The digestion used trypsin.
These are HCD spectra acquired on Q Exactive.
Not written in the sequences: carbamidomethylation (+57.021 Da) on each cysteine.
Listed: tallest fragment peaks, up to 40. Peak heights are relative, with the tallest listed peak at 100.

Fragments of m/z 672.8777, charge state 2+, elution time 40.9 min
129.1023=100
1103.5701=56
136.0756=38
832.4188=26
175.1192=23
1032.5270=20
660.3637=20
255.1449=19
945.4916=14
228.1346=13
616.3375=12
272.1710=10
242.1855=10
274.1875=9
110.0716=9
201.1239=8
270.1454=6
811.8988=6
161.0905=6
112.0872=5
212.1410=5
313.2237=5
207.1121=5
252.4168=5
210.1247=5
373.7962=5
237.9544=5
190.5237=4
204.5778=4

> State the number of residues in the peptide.
13 amino acid residues.

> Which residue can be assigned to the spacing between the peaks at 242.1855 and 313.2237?
A difference of 71.0382 is observed; it matches alanine (A), residue mass 71.0371.

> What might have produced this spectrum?
IKASLGDAVSEVR
Estimated confidence: 99%

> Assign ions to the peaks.
imm R-NH3 = 112.0872; y1 = 175.1192; internal-SL = 201.1239; b2 = 242.1855; y2 = 274.1875; b3 = 313.2237; y12++ = 616.3375; y6 = 660.3637; y8 = 832.4188; y9 = 945.4916; y10 = 1032.5270; y11 = 1103.5701

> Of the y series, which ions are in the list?
y1, y2, y6, y8, y9, y10, y11 and y12.

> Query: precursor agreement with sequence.
The m/z should be 672.8777 in theory, so the error is 0.0 ppm.

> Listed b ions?
b2 and b3.

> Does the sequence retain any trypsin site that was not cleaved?
The count is 1, after K2.